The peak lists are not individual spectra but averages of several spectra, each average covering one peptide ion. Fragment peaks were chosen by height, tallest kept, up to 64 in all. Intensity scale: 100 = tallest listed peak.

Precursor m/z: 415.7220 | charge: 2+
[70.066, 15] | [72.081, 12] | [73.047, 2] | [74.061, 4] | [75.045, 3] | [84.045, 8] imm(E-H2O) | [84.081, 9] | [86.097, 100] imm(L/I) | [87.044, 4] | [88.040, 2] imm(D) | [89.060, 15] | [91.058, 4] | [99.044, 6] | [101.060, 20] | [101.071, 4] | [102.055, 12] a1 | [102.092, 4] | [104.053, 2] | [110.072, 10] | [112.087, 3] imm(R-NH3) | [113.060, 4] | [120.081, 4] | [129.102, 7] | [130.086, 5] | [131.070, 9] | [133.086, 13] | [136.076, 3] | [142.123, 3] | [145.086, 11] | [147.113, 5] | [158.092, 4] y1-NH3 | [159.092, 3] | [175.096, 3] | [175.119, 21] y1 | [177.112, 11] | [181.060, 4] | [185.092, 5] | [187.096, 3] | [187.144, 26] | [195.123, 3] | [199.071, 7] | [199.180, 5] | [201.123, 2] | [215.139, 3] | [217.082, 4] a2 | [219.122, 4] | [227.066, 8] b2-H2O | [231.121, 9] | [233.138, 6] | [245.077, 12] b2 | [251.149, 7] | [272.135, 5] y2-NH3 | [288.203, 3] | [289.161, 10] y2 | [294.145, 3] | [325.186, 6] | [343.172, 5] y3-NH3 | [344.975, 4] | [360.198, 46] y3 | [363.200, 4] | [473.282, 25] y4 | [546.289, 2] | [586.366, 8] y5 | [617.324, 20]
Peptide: EDLLANR
Confidence in the match: confident
Mods: none | Formula: C34H59N11O13 | Theoretical neutral mass: 829.4294 Da | Explained intensity: 46% | Source protein: (S)-ureidoglycine aminohydrolase (allE, P75713) | Species: Escherichia coli

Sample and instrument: The sample under study is from Escherichia coli. Ions fragmented via HCD.